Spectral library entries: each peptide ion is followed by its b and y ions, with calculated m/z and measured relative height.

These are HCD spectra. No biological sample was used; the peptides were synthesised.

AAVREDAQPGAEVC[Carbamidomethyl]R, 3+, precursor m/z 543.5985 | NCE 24
mass_to_charge:143.08 relInt:3 label:b2;
mass_to_charge:175.12 relInt:1 label:y1;
mass_to_charge:242.15 relInt:1 label:b3;
mass_to_charge:317.65 relInt:1 label:y5++;
mass_to_charge:321.66 relInt:2 label:b6++;
mass_to_charge:335.15 relInt:2 label:y2;
mass_to_charge:357.18 relInt:6 label:b7++;
mass_to_charge:394.69 relInt:100 label:y7++;
mass_to_charge:398.25 relInt:1 label:b4;
mass_to_charge:421.21 relInt:15 label:b8++;
mass_to_charge:434.22 relInt:7 label:y3;
mass_to_charge:458.72 relInt:1 label:y8++;
mass_to_charge:469.74 relInt:2 label:b9++;
mass_to_charge:498.25 relInt:3 label:b10++;
mass_to_charge:527.29 relInt:1 label:b5;
mass_to_charge:533.77 relInt:2 label:b11++;
mass_to_charge:563.26 relInt:11 label:y4;
mass_to_charge:634.30 relInt:8 label:y5;
mass_to_charge:642.32 relInt:8 label:b6;
mass_to_charge:691.32 relInt:17 label:y6;
mass_to_charge:694.32 relInt:1 label:y12++;
mass_to_charge:713.36 relInt:22 label:b7;
mass_to_charge:743.86 relInt:2 label:y13++;
mass_to_charge:788.37 relInt:76 label:y7;
mass_to_charge:841.42 relInt:59 label:b8;
mass_to_charge:916.43 relInt:1 label:y8;
mass_to_charge:995.49 relInt:1 label:b10

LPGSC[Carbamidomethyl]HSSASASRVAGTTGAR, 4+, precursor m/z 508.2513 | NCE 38
mass_to_charge:175.12 relInt:75 label:y1;
mass_to_charge:444.75 relInt:11 label:y9++;
mass_to_charge:460.24 relInt:22 label:y15+++;
mass_to_charge:523.79 relInt:12 label:y11++;
mass_to_charge:559.27 relInt:17 label:y17+++;
mass_to_charge:562.29 relInt:20 label:y6;
mass_to_charge:567.30 relInt:31 label:y12++;
mass_to_charge:588.28 relInt:17 label:y18+++;
mass_to_charge:602.82 relInt:51 label:y13++;
mass_to_charge:607.29 relInt:29 label:y19+++;
mass_to_charge:633.33 relInt:20 label:y7;
mass_to_charge:639.64 relInt:29 label:y20+++;
mass_to_charge:646.34 relInt:94 label:y14++;
mass_to_charge:689.86 relInt:100 label:y15++;
mass_to_charge:732.40 relInt:12 label:y8;
mass_to_charge:758.38 relInt:50 label:y16++;
mass_to_charge:910.43 relInt:18 label:y19++

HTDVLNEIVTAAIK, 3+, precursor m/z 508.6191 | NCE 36
mass_to_charge:147.11 relInt:19 label:y1;
mass_to_charge:239.11 relInt:16 label:b2;
mass_to_charge:260.20 relInt:24 label:y2;
mass_to_charge:283.65 relInt:1 label:b5++;
mass_to_charge:301.70 relInt:1 label:y6++;
mass_to_charge:331.23 relInt:16 label:y3;
mass_to_charge:354.14 relInt:24 label:b3;
mass_to_charge:402.27 relInt:21 label:y4;
mass_to_charge:405.19 relInt:4 label:b7++;
mass_to_charge:453.21 relInt:88 label:b4;
mass_to_charge:503.32 relInt:57 label:y5;
mass_to_charge:566.29 relInt:38 label:b5;
mass_to_charge:602.39 relInt:100 label:y6;
mass_to_charge:680.34 relInt:36 label:b6;
mass_to_charge:715.47 relInt:24 label:y7;
mass_to_charge:809.38 relInt:49 label:b7;
mass_to_charge:844.51 relInt:9 label:y8;
mass_to_charge:922.46 relInt:5 label:b8;
mass_to_charge:958.56 relInt:2 label:y9

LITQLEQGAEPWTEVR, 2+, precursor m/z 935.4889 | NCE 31
mass_to_charge:175.12 relInt:21 label:y1;
mass_to_charge:227.18 relInt:24 label:b2;
mass_to_charge:274.19 relInt:19 label:y2;
mass_to_charge:328.22 relInt:7 label:b3;
mass_to_charge:403.23 relInt:9 label:y3;
mass_to_charge:456.28 relInt:18 label:b4;
mass_to_charge:504.28 relInt:10 label:y4;
mass_to_charge:569.37 relInt:7 label:b5;
mass_to_charge:690.36 relInt:4 label:y5;
mass_to_charge:787.41 relInt:100 label:y6;
mass_to_charge:916.45 relInt:25 label:y7;
mass_to_charge:987.49 relInt:19 label:y8;
mass_to_charge:1044.51 relInt:76 label:y9;
mass_to_charge:1172.57 relInt:52 label:y10;
mass_to_charge:1301.61 relInt:78 label:y11;
mass_to_charge:1414.70 relInt:41 label:y12;
mass_to_charge:1542.75 relInt:10 label:y13;
mass_to_charge:1643.80 relInt:13 label:y14

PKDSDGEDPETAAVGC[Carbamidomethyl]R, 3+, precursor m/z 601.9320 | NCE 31
mass_to_charge:175.12 relInt:9 label:y1;
mass_to_charge:226.15 relInt:14 label:b2;
mass_to_charge:246.12 relInt:5 label:y4++;
mass_to_charge:281.64 relInt:3 label:y5++;
mass_to_charge:317.16 relInt:3 label:y6++;
mass_to_charge:335.15 relInt:4 label:y2;
mass_to_charge:341.18 relInt:5 label:b3;
mass_to_charge:365.16 relInt:2 label:b7++;
mass_to_charge:367.68 relInt:4 label:y7++;
mass_to_charge:392.17 relInt:75 label:y3;
mass_to_charge:422.67 relInt:27 label:b8++;
mass_to_charge:428.21 relInt:2 label:b4;
mass_to_charge:471.20 relInt:10 label:b9++;
mass_to_charge:480.73 relInt:42 label:y9++;
mass_to_charge:491.24 relInt:69 label:y4;
mass_to_charge:535.72 relInt:16 label:b10++;
mass_to_charge:538.25 relInt:2 label:y10++;
mass_to_charge:543.24 relInt:13 label:b5;
mass_to_charge:562.28 relInt:100 label:y5;
mass_to_charge:586.24 relInt:14 label:b11++;
mass_to_charge:600.26 relInt:5 label:b6;
mass_to_charge:621.76 relInt:14 label:b12++;
mass_to_charge:633.31 relInt:69 label:y6;
mass_to_charge:657.28 relInt:10 label:b13++;
mass_to_charge:729.30 relInt:21 label:b7;
mass_to_charge:734.36 relInt:73 label:y7;
mass_to_charge:844.33 relInt:75 label:b8;
mass_to_charge:863.40 relInt:15 label:y8;
mass_to_charge:941.38 relInt:4 label:b9;
mass_to_charge:960.46 relInt:13 label:y9;
mass_to_charge:1070.43 relInt:15 label:b10;
mass_to_charge:1171.47 relInt:3 label:b11;
mass_to_charge:1313.55 relInt:3 label:b13